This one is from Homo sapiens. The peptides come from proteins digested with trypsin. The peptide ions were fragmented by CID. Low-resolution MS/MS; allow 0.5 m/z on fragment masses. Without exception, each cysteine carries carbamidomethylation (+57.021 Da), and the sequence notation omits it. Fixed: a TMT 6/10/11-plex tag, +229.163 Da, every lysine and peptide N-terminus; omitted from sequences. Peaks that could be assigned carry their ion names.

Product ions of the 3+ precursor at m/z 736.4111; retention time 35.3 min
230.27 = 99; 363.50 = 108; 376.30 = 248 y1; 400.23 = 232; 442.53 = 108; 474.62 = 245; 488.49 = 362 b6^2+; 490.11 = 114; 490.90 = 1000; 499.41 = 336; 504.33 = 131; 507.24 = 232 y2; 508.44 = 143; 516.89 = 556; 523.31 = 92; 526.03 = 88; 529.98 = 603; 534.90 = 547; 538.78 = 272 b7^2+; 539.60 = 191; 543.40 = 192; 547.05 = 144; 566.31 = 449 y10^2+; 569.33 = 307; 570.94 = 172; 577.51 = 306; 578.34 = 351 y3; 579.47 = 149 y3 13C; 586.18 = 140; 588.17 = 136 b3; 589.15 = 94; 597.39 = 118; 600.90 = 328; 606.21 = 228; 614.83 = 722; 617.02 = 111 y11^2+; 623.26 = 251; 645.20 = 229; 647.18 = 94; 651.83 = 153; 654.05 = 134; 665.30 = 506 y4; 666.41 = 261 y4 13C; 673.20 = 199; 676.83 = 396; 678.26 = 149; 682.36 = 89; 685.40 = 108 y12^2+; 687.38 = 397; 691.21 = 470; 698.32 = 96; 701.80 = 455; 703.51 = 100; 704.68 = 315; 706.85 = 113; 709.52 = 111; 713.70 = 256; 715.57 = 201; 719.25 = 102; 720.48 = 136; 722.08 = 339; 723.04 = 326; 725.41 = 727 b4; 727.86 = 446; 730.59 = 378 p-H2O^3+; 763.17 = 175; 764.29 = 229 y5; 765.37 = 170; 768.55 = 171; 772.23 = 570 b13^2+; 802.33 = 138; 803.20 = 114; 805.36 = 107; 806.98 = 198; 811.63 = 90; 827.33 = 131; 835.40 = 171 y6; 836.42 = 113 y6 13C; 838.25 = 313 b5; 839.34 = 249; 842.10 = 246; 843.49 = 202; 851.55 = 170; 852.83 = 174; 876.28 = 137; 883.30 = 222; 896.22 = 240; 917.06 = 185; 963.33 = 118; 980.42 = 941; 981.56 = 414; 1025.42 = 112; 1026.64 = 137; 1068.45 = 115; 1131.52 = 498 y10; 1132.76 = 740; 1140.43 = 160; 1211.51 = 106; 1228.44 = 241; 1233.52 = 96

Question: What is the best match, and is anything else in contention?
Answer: CVVHIHTPAGAAVSAMK
ID confidence: 0.99

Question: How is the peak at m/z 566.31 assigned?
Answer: The signal at m/z 566.31 is annotated y10^2+: the last 10 residues (PAGAAVSAMK), charge 2+.

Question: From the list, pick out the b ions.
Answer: b3, b4, b5, b6, b7 and b13.